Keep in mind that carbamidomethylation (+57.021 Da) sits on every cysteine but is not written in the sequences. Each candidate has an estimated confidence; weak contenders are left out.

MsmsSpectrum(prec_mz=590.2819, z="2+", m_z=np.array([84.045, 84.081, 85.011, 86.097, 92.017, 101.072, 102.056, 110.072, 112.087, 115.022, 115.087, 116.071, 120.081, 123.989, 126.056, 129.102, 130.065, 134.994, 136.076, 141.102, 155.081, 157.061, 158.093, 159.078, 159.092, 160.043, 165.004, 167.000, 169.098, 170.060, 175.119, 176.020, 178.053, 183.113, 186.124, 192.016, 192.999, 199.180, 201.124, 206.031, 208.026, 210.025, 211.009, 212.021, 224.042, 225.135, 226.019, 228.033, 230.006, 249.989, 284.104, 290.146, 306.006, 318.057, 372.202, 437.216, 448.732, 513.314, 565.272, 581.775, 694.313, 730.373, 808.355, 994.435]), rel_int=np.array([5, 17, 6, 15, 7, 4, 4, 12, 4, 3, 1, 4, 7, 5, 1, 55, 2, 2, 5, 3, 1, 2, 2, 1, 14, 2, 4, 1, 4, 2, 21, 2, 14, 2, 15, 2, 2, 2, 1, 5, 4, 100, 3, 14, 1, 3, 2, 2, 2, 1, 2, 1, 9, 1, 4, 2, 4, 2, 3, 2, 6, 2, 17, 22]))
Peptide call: GKWNEQFDR (almost certain, 99%)
Elemental formula: C52H74N16O16; Monoisotopic mass: 1178.5469 Da; Intensity explained: 32%; Bond coverage: 7 of 8; From protein: Serpin B8 (SERPINB8, P50452); Protein positions: 169-177; Organism: Homo sapiens; Precursor neutral mass: 1178.549 Da; Order not shown by the fragments: G1-K2
Fragment assignments: 84.045 -> Imm-E-18, 84.081 -> Imm-K-17, 101.072 -> Imm-Q, 102.056 -> Imm-E, 112.087 -> Imm-R-17, 120.081 -> Imm-F, 158.093 -> y1-17, 159.092 -> Imm-W, 169.098 -> b2-17, 175.119 -> y1, 186.124 -> b2, 290.146 -> y2, 372.202 -> b3, 437.216 -> y3, 565.272 -> y4, 694.313 -> y5, 808.355 -> y6, 994.435 -> y7

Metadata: Species sampled: Homo sapiens. Experimental condition: material: eccrine sweat; clinical group: healthy. Digestion enzyme: trypsin. The instrument was Q Exactive Plus. Fragment peaks have been charge-reduced to 1+ wherever their charge could be determined.